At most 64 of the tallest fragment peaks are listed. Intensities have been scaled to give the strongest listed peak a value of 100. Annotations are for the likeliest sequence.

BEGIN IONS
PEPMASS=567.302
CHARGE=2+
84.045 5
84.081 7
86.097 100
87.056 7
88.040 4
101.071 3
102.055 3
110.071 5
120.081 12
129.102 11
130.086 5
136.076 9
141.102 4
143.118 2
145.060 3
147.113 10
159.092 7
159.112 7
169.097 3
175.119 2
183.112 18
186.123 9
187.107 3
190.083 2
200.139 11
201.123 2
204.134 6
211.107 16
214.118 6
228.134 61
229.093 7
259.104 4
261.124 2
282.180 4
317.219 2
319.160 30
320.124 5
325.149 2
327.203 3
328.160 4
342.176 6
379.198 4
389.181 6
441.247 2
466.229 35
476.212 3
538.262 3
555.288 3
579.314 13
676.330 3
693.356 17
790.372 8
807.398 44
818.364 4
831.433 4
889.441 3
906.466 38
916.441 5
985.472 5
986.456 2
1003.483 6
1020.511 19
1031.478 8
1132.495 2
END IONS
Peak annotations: 147.113 y1, 319.160 y2, 466.229 y3, 579.314 y4, 693.356 y5, 807.398 y6, 906.466 y7, 1020.511 y8, 228.134 b2, 327.203 b3, 441.247 b4, 555.288 b5, 129.102 y1-H2O, 130.086 y1-NH3, 676.330 y5-NH3, 790.372 y6-NH3, 889.441 y7-NH3, 1003.483 y8-NH3, 211.107 b2-NH3, 538.262 b5-NH3, 200.139 a2, 186.123 int NV-CO, 214.118 int NV, 229.093 int NN, 320.124 int FD(cam), 328.160 int NVN, 342.176 int NNL, 84.081 imm K-NH3, 86.097 imm L/I, 87.056 imm N, 120.081 imm F
Likeliest peptide: LNVNNLFD(cam)K
ID confidence: 75%
Next best: n/a
Observed mass: 1132.589 Da

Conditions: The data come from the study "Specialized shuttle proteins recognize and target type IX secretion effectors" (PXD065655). The specimen is from Flavobacterium johnsoniae. Conditions of this sample: strain: CJ1827 (streptomycin-resistant derivative of ATCC 17061); material: cell lysate; medium: Casitone Yeast Extract (CYE); extract: anti-GFP co-immunoprecipitation after DSSO cross-linking. The digest was prepared with trypsin. Mass spectrometer used: Q Exactive Plus. Where isotope peaks gave a fragment's charge, it was converted to its singly charged m/z.